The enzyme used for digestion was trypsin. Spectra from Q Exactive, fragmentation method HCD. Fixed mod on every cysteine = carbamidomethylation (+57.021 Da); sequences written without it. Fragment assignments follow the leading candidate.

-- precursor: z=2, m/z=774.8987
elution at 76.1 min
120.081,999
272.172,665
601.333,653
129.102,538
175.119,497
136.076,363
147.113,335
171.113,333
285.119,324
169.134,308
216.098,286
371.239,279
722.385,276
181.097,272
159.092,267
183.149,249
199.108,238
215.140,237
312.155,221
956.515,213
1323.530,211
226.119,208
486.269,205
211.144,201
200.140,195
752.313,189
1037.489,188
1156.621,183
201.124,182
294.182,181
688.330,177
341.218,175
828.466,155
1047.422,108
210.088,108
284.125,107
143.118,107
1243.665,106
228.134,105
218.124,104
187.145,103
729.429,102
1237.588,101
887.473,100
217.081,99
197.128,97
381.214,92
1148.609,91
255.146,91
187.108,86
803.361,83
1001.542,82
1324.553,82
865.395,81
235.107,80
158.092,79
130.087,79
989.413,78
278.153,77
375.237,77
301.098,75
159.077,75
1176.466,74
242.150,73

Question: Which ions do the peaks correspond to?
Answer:
mz,ion
120.081,imm F
158.092,y1-NH3+
159.077,b2+
175.119,y1+
278.153,a3+
375.237,y3+
486.269,y4-H2O+
601.333,y5+
722.385,y13-H2O++
828.466,y7+
956.515,y8+
1156.621,y10+
1243.665,y11+

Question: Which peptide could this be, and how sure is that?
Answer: SAFSSLQNIPESLR 0.90 or PTLSLATITDEEMK 0.05

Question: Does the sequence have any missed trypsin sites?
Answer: Missed sites: 0.

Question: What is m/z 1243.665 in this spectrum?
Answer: m/z 1243.665 is y11+: the last 11 residues (SSLQNIPESLR), charge 1+.

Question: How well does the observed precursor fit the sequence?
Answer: Error -7.4 ppm vs. calculated m/z 774.9045.

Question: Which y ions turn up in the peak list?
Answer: y1, y3, y5, y7, y8, y10 and y11.